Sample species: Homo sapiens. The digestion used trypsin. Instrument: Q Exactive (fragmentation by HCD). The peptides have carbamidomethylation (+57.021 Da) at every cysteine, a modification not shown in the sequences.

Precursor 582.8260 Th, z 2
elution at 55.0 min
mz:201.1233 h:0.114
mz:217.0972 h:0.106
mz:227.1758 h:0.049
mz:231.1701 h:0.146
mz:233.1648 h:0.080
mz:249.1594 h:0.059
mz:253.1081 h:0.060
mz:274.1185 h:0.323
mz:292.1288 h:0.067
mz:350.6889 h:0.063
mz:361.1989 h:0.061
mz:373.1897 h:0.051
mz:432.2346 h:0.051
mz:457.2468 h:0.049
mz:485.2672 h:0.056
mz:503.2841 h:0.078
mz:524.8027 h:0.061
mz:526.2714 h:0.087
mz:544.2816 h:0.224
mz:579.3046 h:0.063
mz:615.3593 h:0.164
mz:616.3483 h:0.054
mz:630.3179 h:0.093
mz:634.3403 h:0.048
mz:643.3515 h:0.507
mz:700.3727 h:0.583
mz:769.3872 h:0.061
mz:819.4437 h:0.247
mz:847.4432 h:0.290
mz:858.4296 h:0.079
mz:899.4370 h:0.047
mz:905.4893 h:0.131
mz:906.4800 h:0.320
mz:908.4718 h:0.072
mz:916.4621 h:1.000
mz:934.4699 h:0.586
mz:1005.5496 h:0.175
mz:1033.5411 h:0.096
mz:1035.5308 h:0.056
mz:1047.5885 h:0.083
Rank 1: RVNSSVGFSVL
Confidence: 0.99
Modifications: none | Monoisotopic mass: 1163.6299 Da | Mass error: +6.5 ppm | Backbone bonds with an ion: 7 of 10 | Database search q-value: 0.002 | Protein: Isoform 2 of Nucleolysin TIAR (TIAL1, Q01085-2) | Order not shown by the fragments: R1-S4
Fragment annotation:
- 916.4621: b9-H2O
- 934.4699: b9
- 700.3727: b7
- 643.3515: b6
- 274.1185: int GFS-H2O
- 906.4800: a9
- 847.4432: b8
- 819.4437: a8
- 544.2816: b5
- 1005.5496: a10
- 615.3593: a6
- 231.1701: y2
- 1033.5411: b10
- 526.2714: b5-H2O
- 292.1288: int GFS
- 350.6889: b7 2+
- 457.2468: b4